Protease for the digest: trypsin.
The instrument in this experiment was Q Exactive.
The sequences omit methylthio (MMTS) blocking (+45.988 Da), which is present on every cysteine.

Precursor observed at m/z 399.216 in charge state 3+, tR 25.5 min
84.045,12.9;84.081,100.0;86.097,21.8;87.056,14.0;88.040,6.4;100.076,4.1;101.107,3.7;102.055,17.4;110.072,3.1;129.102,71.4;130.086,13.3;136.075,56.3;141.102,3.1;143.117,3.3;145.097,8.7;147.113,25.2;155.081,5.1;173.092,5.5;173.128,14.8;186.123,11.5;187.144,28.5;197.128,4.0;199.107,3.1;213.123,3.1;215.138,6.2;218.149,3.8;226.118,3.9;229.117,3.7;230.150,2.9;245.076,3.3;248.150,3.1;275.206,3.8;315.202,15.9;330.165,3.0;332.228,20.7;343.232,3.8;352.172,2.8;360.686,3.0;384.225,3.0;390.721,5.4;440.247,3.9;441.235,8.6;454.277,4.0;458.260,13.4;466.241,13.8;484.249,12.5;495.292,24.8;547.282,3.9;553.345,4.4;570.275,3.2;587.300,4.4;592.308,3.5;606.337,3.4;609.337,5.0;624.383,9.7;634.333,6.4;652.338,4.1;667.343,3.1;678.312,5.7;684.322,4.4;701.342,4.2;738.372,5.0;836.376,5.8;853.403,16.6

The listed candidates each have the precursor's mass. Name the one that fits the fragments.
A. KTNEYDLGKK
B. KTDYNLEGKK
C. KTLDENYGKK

C, sequence KTLDENYGKK. Totals of matched b and y ions: 4 for A, 5 for B and 13 for C.

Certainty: 99%
Labelled peaks:
- 147.113: y1
- 275.206: y2
- 332.228: y3
- 495.292: y4
- 248.150: y4(2+)
- 609.337: y5
- 738.372: y6
- 853.403: y7
- 230.150: b2
- 343.232: b3
- 458.260: b4
- 587.300: b5
- 701.342: b6
- 129.102: y1-H2O
- 130.086: y1-NH3
- 315.202: y3-NH3
- 592.308: y5-NH3
- 360.686: y6-H2O(2+)
- 836.376: y7-NH3
- 213.123: b2-NH3
- 440.247: b4-H2O
- 441.235: b4-NH3
- 570.275: b5-NH3
- 684.322: b6-NH3
- 101.107: a1
- 330.165: TLD internal
- 84.045: Imm-E-H2O
- 84.081: Imm-K-NH3
- 86.097: Imm-L/I
- 87.056: Imm-N
- 88.040: Imm-D
- 102.055: Imm-E
- 136.075: Imm-Y